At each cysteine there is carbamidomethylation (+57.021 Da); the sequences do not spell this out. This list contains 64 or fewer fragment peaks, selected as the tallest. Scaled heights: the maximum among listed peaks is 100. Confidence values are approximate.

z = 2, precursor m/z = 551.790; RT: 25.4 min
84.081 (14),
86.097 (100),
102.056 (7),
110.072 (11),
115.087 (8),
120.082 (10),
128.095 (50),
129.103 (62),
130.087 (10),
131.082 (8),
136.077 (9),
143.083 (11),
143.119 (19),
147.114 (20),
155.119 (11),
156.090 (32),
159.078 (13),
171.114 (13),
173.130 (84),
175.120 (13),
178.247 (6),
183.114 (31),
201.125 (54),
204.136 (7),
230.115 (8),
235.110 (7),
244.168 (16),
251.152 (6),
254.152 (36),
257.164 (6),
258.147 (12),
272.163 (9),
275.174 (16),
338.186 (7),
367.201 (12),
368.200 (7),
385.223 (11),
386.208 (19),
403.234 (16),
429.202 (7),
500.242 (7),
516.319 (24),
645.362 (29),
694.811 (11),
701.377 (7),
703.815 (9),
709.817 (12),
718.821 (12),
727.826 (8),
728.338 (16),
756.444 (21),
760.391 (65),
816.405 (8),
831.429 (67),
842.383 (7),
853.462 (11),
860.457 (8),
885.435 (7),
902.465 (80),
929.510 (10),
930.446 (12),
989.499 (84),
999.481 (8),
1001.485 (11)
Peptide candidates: {"LSAADELQQK": 0.99}
PTMs: none
Formula: C46H79N13O18
Bond coverage: 9 of 9
Residues the ladder does not order: none
Peak assignments: 84.081 immonium K-17, 86.097 immonium L/I, 102.056 immonium E, 115.087 internal AA-28, 129.103 y1-18, 130.087 y1-17, 131.082 internal SA-28, 143.083 internal AA, 147.114 y1, 159.078 internal SA, 173.130 a2, 183.114 b2-18, 201.125 b2, 230.115 internal SAA, 244.168 a3, 254.152 b3-18, 257.164 y2-18, 258.147 y2-17, 272.163 b3, 275.174 y2, 385.223 y3-18, 386.208 y3-17, 403.234 y3, 429.202 internal ADEL, 516.319 y4, 645.362 y5, 760.391 y6, 831.429 y7, 885.435 y8-17, 902.465 y8, 989.499 y9

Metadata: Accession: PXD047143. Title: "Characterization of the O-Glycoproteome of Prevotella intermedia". The origin of the sample is Prevotella intermedia ATCC 25611 = DSM 20706. Protein digestion was performed with trypsin. Instrument for these spectra: Orbitrap Fusion Lumos.